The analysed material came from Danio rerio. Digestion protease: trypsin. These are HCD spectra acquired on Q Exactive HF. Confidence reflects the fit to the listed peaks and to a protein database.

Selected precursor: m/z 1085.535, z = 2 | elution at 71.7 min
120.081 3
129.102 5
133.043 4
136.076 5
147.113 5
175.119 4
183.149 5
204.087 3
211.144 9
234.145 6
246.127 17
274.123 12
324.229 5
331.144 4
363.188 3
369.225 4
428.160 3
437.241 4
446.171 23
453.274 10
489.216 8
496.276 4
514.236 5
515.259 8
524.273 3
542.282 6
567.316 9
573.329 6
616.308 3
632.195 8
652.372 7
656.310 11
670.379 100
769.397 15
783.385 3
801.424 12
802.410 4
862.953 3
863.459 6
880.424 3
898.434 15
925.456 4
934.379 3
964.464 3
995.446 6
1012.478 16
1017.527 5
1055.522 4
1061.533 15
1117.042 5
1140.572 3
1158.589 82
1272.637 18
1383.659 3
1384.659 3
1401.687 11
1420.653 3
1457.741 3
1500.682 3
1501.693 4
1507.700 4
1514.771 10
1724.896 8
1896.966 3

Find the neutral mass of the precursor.
2169.055 Da; that is (m/z − 1.00728) times 2.

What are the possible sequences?
C(+57.02)LGDPLLENPPYMPPLESK
How sure: 99%
Other possibilities: none close

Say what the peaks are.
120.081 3 none
129.102 5 y1-H2O+
133.043 4 a1+
136.076 5 imm(Y)
147.113 5 y1+
175.119 4 none
183.149 5 internal PL-CO
204.087 3 none
211.144 9 internal PL
234.145 6 y2+
246.127 17 a2+
274.123 12 b2+
324.229 5 internal PLL
331.144 4 b3+
363.188 3 y3+
369.225 4 none
428.160 3 b4-H2O+
437.241 4 internal PPLE
446.171 23 b4+
453.274 10 internal PLLE
489.216 8 internal PPYM
496.276 4 none
514.236 5 none
515.259 8 none
524.273 3 internal PPLES
542.282 6 none
567.316 9 internal PLLEN
573.329 6 y5+
616.308 3 none
632.195 8 none
652.372 7 y6-H2O+
656.310 11 b6+
670.379 100 y6+
769.397 15 b7+
783.385 3 none
801.424 12 y7+
802.410 4 none
862.953 3 y15++
863.459 6 y15++ M+1
880.424 3 b8-H2O+
898.434 15 b8+
925.456 4 none
934.379 3 none
964.464 3 none
995.446 6 b9-NH3+
1012.478 16 b9+
1017.527 5 none
1055.522 4 none
1061.533 15 y9+
1117.042 5 none
1140.572 3 y10-H2O+
1158.589 82 y10+
1272.637 18 y11+
1383.659 3 y12-H2O+
1384.659 3 y12-NH3+
1401.687 11 y12+
1420.653 3 none
1457.741 3 none
1500.682 3 b13+
1501.693 4 b13+ M+1
1507.700 4 none
1514.771 10 y13+
1724.896 8 y15+
1896.966 3 none

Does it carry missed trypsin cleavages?
None present.

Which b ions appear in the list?
b2, b3, b4, b6, b7, b8, b9 and b13.

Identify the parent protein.
Sucrase-isomaltase, intestinal (si, A0AC58HWA7), residues 1392 to 1410.